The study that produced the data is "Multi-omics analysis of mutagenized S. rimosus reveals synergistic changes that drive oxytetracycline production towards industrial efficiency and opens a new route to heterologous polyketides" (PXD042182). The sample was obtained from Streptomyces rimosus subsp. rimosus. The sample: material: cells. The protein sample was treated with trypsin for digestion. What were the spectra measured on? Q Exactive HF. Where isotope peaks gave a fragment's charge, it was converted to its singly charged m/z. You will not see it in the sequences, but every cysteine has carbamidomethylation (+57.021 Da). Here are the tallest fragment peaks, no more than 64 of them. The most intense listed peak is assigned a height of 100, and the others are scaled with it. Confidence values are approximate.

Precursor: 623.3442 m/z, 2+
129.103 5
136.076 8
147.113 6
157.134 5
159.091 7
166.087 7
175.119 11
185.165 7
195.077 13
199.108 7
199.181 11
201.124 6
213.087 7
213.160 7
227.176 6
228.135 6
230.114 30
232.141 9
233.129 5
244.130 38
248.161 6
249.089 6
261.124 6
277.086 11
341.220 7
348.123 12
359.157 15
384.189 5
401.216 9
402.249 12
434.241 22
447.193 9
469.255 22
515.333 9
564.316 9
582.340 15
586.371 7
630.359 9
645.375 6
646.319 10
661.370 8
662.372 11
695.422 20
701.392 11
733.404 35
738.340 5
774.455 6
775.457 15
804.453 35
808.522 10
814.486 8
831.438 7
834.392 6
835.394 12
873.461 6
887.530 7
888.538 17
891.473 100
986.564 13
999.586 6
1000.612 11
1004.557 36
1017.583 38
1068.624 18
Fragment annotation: 230.114 -> b2, 434.241 -> y3, 359.157 -> b3, 661.370 -> y5, 159.091 -> imm. W, 887.530 -> y7, 213.087 -> b2-NH3, 248.161 -> y2, 147.113 -> y1, 774.455 -> y6, 129.103 -> y1-H2O
Proposed peptide: TQELINIWTK (fairly confident, 90%)
Precursor error: -2.1 ppm
Share of listed intensity explained: 14%
Source protein: DNA-directed RNA polymerase subunit beta' (rpoC, A0ABY3Z3N9)
Residues: 766-775
Species: Streptomyces rimosus